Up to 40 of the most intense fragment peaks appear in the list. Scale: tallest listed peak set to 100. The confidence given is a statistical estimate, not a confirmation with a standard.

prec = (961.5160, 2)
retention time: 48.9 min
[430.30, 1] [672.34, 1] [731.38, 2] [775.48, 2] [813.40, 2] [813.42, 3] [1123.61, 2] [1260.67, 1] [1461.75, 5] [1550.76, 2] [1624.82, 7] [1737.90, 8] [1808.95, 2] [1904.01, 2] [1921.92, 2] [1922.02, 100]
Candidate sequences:
  IAIYGGSHGGYATLMGLIK: good, 90%
Chemical formula: C88H140N22O24S; Calculated mass: 1921.0132 Da; Precursor mass error: +2.2 ppm; Explained intensity: 92%; Cleavages seen: 8 of 18; Precursor neutral mass: 1921.017 Da; Order not shown by the fragments: G5-S7, G9-A12, T13-M15, G16-K19
Fragment ions: 430.30 [y4+]; 775.48 [y7+]; 1123.61 [y11+]; 1260.67 [y12+]; 1461.75 [y15+]; 731.38 [y15++]; 1624.82 [y16+]; 1737.90 [y17+]; 1808.95 [y18+]; 672.34 [b14-H2O++]; 1922.02 [parent+]

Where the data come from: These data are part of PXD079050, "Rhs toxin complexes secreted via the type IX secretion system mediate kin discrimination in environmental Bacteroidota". The sample derives from Chryseobacterium nematophagum. Sample conditions: material: culture supernatant (secreted proteins); genotype: wild type; time: overnight culture; extract: TCA precipitation. Proteins were proteolysed with trypsin. The instrument used was timsTOF HT.